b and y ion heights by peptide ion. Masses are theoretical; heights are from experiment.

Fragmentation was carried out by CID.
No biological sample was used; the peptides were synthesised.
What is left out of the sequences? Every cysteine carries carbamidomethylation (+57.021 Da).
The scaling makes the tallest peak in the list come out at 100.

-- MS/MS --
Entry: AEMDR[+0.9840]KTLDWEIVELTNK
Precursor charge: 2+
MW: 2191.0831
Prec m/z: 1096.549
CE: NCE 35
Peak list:
332.13 1.0 (b3)
362.20 8.0 (y3)
447.15 12.0 (b4)
475.29 11.0 (y4)
604.33 20.0 (y5)
688.81 2.0 (b11^2)
703.40 15.0 (y6)
732.33 5.0 (b6)
794.93 23.0 (y13^2)
816.48 21.0 (y7)
833.38 2.0 (b7)
859.41 2.0 (b14^2)
873.48 32.0 (y14^2)
915.95 2.0 (b15^2)
930.99 8.0 (y15^2)
945.53 13.0 (y8)
946.47 11.0 (b8)
966.47 2.0 (b16^2)
996.51 18.0 (y16^2)
1061.49 33.0 (b9)
1131.60 85.0 (y9)
1246.63 28.0 (y10)
1247.57 21.0 (b10)
1359.72 20.0 (y11)
1376.62 3.0 (b11)
1460.76 37.0 (y12)
1489.70 5.0 (b12)
1588.86 100.0 (y13)
1717.81 4.0 (b14)
1830.89 4.0 (b15)
1931.94 2.0 (b16)

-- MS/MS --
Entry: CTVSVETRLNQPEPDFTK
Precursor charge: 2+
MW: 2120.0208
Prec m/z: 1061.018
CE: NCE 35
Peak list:
361.15 2.0 (b3)
395.23 22.0 (y3)
510.26 1.0 (y4)
607.31 64.0 (y5)
676.30 2.0 (b6)
723.37 11.0 (y12^2)
757.87 1.0 (b13^2)
787.89 4.0 (y13^2)
833.40 73.0 (y7)
837.43 2.0 (y14^2)
880.94 8.0 (y15^2)
930.48 9.0 (y16^2)
933.45 13.0 (b8)
937.44 6.0 (b16^2)
961.46 1.0 (y8)
987.96 11.0 (b17^2)
1046.53 12.0 (b9)
1075.51 4.0 (y9)
1160.57 36.0 (b10)
1188.59 11.0 (y10)
1288.63 100.0 (b11)
1344.69 6.0 (y11)
1385.68 2.0 (b12)
1445.74 21.0 (y12)
1514.73 99.0 (b13)
1574.78 16.0 (y13)
1673.85 4.0 (y14)
1726.81 33.0 (b15)
1760.88 4.0 (y15)
1873.87 2.0 (b16)
1974.92 2.0 (b17)

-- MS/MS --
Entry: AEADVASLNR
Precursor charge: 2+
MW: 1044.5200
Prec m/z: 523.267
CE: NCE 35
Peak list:
175.12 15.0 (y1)
201.09 23.0 (b2)
272.12 13.0 (b3)
289.16 18.0 (y2)
330.20 4.0 (y6^2)
387.15 28.0 (b4)
387.71 3.0 (y7^2)
402.25 16.0 (y3)
423.23 10.0 (y8^2)
486.22 66.0 (b5)
487.75 11.0 (y9^2)
489.28 61.0 (y4)
557.26 29.0 (b6)
560.32 100.0 (y5)
644.29 13.0 (b7)
659.38 34.0 (y6)
757.37 11.0 (b8)
774.41 23.0 (y7)
845.45 52.0 (y8)
871.42 5.0 (b9)

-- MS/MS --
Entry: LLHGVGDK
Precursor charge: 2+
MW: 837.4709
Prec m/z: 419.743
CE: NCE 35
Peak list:
147.11 3.0 (y1)
227.18 9.0 (b2)
306.66 100.0 (y6^2)
319.16 4.0 (y3)
363.20 11.0 (y7^2)
364.23 20.0 (b3)
475.25 26.0 (y5)
520.32 3.0 (b5)
612.31 51.0 (y6)
692.37 9.0 (b7)
725.39 3.0 (y7)